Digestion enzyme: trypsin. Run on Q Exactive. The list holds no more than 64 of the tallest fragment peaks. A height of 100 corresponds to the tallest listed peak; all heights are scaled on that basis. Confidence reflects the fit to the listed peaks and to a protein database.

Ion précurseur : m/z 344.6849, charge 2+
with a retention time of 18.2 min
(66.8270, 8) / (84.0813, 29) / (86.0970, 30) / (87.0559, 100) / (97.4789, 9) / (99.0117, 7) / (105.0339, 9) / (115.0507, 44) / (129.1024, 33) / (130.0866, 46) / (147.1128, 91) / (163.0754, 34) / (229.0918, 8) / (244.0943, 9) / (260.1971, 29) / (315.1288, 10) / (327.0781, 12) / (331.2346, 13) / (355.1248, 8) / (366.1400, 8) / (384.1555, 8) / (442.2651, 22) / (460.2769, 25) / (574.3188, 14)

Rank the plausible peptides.
* GGNEAIK [99%]

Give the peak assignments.
imm. K-NH3 84.08; imm. L/I 86.10; a2 87.06; b2 115.05; y1-H2O 129.10; y1-NH3 130.09; y1 147.11; b3 229.09; int(NE) 244.09; y2 260.20; int(NEA) 315.13; y3 331.23; y4-H2O 442.27; y4 460.28; y5 574.32

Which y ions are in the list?
y1, y2, y3, y4 and y5.